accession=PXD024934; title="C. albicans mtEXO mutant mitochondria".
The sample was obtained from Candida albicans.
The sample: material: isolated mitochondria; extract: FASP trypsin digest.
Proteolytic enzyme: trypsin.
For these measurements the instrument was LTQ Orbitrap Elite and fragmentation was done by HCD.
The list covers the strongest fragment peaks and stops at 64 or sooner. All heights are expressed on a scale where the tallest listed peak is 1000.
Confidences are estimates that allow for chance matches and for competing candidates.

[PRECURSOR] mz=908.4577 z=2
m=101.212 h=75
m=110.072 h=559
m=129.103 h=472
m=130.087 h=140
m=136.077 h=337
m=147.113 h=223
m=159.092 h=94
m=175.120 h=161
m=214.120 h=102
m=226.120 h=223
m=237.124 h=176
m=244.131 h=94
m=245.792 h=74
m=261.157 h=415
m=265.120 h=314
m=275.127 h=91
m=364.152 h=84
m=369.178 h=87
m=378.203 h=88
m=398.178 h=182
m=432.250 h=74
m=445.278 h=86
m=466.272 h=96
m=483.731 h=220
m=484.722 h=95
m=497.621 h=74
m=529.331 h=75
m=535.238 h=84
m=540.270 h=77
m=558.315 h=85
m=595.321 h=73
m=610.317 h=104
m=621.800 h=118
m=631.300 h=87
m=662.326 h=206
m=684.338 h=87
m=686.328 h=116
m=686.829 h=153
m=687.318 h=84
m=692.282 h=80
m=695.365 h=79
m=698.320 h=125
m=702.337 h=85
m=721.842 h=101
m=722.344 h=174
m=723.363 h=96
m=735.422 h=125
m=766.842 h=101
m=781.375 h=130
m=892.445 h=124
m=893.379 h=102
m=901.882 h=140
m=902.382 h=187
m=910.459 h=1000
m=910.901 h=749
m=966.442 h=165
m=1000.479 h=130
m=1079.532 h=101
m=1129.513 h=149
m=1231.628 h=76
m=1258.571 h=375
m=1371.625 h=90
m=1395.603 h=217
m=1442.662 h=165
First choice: TYIAHHQDIYEAINK [firm, 99%]
Chemical formula: C82H122N22O25; Theoretical neutral mass: 1814.8951 Da; Precursor mass error: +3.1 ppm; Share of listed intensity explained: 44%; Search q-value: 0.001; Taxon: Candida albicans; Observed mass: 1814.901 Da
Ion assignments:
110.07 imm H
129.10 y1-H2O
130.09 y1-NH3
136.08 imm Y
147.11 y1
237.12 a2
244.13 y2-NH3
261.16 y2
265.12 b2
364.15 internal-YEA
378.20 b3
445.28 y4
483.73 b8 2+
540.27 b9 2+
621.80 b10 2+
684.34 y11 2+
686.33 b11 2+
686.83 b11 2+ M+1
695.37 a6
721.84 b12 2+
722.34 b12 2+ M+1
723.36 b6
966.44 b8
1079.53 b9
1371.63 b11
1442.66 b12